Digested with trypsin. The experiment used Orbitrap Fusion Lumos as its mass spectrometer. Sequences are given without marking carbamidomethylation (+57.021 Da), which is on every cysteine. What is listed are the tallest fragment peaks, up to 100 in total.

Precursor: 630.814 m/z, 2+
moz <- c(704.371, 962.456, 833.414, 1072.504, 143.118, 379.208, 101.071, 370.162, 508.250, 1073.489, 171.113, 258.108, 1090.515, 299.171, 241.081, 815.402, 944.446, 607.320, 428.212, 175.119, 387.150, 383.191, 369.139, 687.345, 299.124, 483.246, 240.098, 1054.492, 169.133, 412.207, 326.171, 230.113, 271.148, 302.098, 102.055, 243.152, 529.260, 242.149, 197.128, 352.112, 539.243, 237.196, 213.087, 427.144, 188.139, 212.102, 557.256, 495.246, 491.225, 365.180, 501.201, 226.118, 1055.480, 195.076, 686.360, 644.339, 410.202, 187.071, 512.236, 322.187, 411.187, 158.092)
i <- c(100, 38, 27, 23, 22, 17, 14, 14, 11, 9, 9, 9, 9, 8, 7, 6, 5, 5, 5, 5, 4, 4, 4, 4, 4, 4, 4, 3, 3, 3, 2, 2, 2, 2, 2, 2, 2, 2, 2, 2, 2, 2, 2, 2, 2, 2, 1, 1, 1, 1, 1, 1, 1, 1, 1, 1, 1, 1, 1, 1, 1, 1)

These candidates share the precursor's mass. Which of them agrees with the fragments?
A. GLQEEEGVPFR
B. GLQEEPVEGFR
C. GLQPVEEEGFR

B; GLQEEPVEGFR. Series b and y, matched ions: 10 for A, 13 for B and 8 for C.

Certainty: confident
Annotated peaks: y6+ at 704.371, y8+ at 962.456, y7+ at 833.414, y9-H2O+ at 1072.504, a2+ at 143.118, y3+ at 379.208, immonium Q at 101.071, y4+ at 508.250, y9-NH3+ at 1073.489, b2+ at 171.113, int QE at 258.108, y9+ at 1090.515, b3+ at 299.171, y7-H2O+ at 815.402, y8-H2O+ at 944.446, y5+ at 607.320, b4+ at 428.212, y1+ at 175.119, int QEE at 387.150, int PVEG at 383.191, int QEE-H2O at 369.139, y6-NH3+ at 687.345, int QE-H2O at 240.098, int PV-CO at 169.133, int EPV at 326.171, int QE-CO at 230.113, immonium E at 102.055, a5+ at 529.260, int LQ at 242.149, int PV at 197.128, b5-H2O+ at 539.243, b5+ at 557.256, y4-NH3+ at 491.225, y6-H2O+ at 686.360, b4-H2O+ at 410.202, int EG at 187.071, y2+ at 322.187, b4-NH3+ at 411.187, y1-NH3+ at 158.092